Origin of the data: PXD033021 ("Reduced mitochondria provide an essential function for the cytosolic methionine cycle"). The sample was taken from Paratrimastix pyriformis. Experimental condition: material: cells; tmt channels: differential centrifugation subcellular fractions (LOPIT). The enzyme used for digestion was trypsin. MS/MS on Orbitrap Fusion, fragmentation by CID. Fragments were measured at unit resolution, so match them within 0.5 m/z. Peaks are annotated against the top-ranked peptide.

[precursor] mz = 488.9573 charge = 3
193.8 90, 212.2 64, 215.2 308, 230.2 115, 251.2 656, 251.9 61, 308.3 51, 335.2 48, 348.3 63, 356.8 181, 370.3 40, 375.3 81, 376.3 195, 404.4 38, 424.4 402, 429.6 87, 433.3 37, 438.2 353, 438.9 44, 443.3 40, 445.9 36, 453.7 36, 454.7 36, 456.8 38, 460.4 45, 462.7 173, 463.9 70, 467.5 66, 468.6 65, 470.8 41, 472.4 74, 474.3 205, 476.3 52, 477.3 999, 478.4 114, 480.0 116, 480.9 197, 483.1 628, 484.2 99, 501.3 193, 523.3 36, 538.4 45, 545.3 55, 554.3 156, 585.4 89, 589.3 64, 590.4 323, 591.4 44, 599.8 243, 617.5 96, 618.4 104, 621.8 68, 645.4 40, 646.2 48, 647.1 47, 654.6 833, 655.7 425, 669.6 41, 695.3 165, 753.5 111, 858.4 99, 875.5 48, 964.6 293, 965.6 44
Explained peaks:
- 376.3: y1
- 477.3: y2
- 590.4: y3
- 753.5: y4
- 964.6: y6
- 193.8: b1++
- 501.3: b2
- 251.2: b2++
- 356.8: b4++
- 875.5: b5
- 438.2: b5++
- 545.3: b7++
- 460.4: y2-NH3
- 695.3: b4-NH3
- 858.4: b5-NH3
- 478.4: y2 iso1
- 591.4: y3 iso1
- 965.6: y6 iso1
Assignment: [TMT6plex]-RDPNYITK[TMT6plex], probability 99%
PTMs: a TMT 6/10/11-plex tag on the N-terminus and a TMT 6/10/11-plex tag on K8 | Theoretical neutral mass: 1463.8502 Da | Intensity explained: 41% | Species: Paratrimastix pyriformis | Order not fixed by the main ion series: P3-N4